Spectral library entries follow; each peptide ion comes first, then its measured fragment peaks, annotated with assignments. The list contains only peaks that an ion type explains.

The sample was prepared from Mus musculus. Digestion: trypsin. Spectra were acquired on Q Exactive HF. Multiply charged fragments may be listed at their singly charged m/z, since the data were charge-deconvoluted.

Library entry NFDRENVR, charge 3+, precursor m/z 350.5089
158.093/58 [y1-NH3]
175.119/280 [y1]
234.124/80 [a2]
245.092/17 [b2-NH3]
257.160/30 [y2-NH3]
274.188/179 [y2]
371.204/62 [y3-NH3]
385.699/85 [y6-H2O²⁺]
388.231/102 [y3]
400.198/41 [int REN]
499.263/26 [y4-H2O]
515.222/27 [int DREN]
517.277/64 [y4]
656.348/96 [y5-NH3]
673.375/425 [y5]
771.375/231 [y6-NH3]
788.402/1000 [y6]
935.470/517 [y7]
Assignment confidence: 99%

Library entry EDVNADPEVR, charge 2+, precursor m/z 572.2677
175.119/35 [y1]
186.087/21 [int NA]
214.119/73 [int VN]
217.082/45 [a2]
227.066/105 [b2-H2O]
245.077/228 [b2]
274.187/123 [y2]
326.135/26 [b3-H2O]
344.148/16 [b3]
500.283/1000 [y4]
511.215/30 [b5-H2O]
615.309/216 [y5]
686.347/127 [y6]
783.362/33 [y7-NH3]
800.390/388 [y7]
899.460/38 [y8]
Assignment confidence: 99%

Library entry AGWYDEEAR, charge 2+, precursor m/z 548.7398
159.092/702 [W immonium]
175.119/112 [y1]
244.108/55 [y4-NH3²⁺]
246.156/147 [y2]
315.145/145 [b3]
375.199/53 [y3]
476.200/47 [y7-NH3²⁺]
504.242/272 [y4]
619.270/605 [y5]
782.333/1000 [y6]
Assignment confidence: 99%

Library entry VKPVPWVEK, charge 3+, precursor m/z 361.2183
147.113/639 [y1]
159.092/518 [W immonium]
169.134/580 [int PV-CO]
197.129/266 [int PV]
201.124/201 [int VE-CO]
211.145/52 [b2-NH3]
226.156/39 [int KP]
228.171/94 [b2]
229.118/131 [int VE]
256.145/241 [int PW-CO]
258.145/731 [y2-H2O]
276.156/657 [y2]
284.140/624 [int PW]
297.229/263 [a3]
308.197/222 [b3-NH3]
325.224/445 [b3]
375.224/765 [y3]
383.208/164 [int VPW]
407.266/168 [b4-NH3]
424.292/143 [b4]
512.253/126 [int PWVE]
561.304/624 [y4]
658.357/1000 [y5]
Assignment confidence: 99%

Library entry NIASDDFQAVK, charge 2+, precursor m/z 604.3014
147.113/43 [y1]
200.139/1000 [a2]
211.108/15 [b2-NH3]
228.134/313 [b2]
276.134/31 [int FQ]
282.144/20 [b3-NH3]
299.171/89 [b3]
317.218/82 [y3]
318.092/12 [int SDD]
389.130/12 [int ASDD]
445.275/26 [y4]
592.345/74 [y5]
707.371/40 [y6]
763.323/13 [b7]
822.399/80 [y7]
909.430/331 [y8]
962.452/28 [y9-H2O]
980.467/925 [y9]
Assignment confidence: 99%